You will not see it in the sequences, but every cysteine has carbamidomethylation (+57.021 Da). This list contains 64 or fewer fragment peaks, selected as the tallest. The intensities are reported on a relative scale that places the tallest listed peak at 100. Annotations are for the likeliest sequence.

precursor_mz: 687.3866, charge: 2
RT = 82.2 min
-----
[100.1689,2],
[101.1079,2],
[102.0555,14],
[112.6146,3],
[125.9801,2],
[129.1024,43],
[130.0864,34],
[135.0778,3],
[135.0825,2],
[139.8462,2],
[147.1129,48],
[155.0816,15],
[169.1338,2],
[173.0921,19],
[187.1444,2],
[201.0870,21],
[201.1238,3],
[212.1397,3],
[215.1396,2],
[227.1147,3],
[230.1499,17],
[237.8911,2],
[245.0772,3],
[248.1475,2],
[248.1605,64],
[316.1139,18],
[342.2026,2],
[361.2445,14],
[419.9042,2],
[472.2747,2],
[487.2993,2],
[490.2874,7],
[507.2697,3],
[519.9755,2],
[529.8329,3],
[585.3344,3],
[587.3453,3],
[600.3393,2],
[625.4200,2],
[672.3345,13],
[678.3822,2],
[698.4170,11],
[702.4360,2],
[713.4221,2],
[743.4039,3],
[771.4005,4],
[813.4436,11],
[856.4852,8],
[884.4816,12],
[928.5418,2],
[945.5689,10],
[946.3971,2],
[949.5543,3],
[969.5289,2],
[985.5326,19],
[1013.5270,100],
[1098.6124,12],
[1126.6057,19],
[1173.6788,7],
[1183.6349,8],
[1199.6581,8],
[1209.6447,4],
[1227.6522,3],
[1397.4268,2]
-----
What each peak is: 101.11: imm K, 102.06: imm E, 129.10: y(1)-H2O, 130.09: y(1)-NH3, 147.11: y(1), 173.09: a(2), 187.14: int IT-CO, 201.09: b(2), 201.12: int IS, 215.14: int IT, 230.15: y(2)-H2O, 245.08: int ED, 248.16: y(2), 316.11: b(3), 342.20: int VLE, 361.24: y(3), 472.27: y(4)-H2O, 490.29: y(4), 507.27: b(9)++, 529.83: y(9)++, 587.35: y(10)++, 672.33: b(6), 678.38: precursor-H2O++, 702.44: y(6), 743.40: a(7), 771.40: b(7), 856.49: a(8), 884.48: b(8), 928.54: y(8)-NH3, 945.57: y(8), 985.53: a(9), 1013.53: b(9), 1098.61: a(10), 1126.61: b(10), 1173.68: y(10), 1199.66: a(11), 1209.64: b(11)-H2O, 1227.65: b(11)
Ranked matches:
* AEDISRVLEITK [near certain]
Molecular formula: C59H104N16O21
Calculated mass: 1372.7562 Da
Precursor mass error: +1.8 ppm
Intensity explained: 85%
From protein: 11-beta-hydroxysteroid dehydrogenase type 2 (Hsd11b2, P51661)
Precursor neutral mass: 1372.759 Da
Order not fixed by the main ion series: A1-E2, S5-R6

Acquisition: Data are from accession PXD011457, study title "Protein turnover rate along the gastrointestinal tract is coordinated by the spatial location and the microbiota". Source species: Mus musculus. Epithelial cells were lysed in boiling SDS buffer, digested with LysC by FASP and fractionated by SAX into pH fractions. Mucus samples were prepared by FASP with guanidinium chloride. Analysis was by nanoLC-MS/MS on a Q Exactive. Recorded for this sample: fraction: SAX fraction pH 11. Precursors were fragmented using HCD.